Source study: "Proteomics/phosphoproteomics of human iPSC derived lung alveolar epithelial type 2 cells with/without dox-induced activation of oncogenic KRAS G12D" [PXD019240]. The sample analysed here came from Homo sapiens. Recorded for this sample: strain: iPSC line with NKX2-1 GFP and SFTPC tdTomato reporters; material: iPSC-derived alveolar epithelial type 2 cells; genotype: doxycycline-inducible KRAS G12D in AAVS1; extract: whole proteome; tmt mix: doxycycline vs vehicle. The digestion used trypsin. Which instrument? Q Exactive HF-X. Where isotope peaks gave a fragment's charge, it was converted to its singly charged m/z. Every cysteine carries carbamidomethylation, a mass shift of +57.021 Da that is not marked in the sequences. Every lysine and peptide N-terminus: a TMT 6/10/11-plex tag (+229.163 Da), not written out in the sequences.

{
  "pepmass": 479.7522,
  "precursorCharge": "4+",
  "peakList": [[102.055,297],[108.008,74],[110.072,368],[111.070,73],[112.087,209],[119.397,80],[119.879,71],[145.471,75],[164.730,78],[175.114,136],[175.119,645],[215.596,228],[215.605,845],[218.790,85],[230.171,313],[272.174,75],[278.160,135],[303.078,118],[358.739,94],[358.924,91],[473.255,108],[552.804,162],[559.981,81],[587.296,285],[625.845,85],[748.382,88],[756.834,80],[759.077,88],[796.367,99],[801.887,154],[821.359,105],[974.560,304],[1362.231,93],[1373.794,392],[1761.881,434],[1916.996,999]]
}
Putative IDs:
  KEEEEEESHRR: very likely
PTMs: only the fixed ones
Chemical formula: C73[13C]8H132N22[15N]2O29
Monoisotopic mass: 1914.9801 Da
Precursor error: -0.2 ppm
Intensity explained: 32%
Cleavages seen: 4 of 10
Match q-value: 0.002
From protein: Zinc finger protein 608 (ZNF608, Q9ULD9)
Organism: Homo sapiens
Precursor neutral mass: 1914.980 Da
Peak assignments:
y(1)+ 175.12
y(4)++ 278.16
b(2)++ 358.74
b(4)+ 974.56
y(6)-NH3+ 796.37
E immonium 102.06
H immonium 110.07
R-NH3 immonium 112.09
intact tag 230.17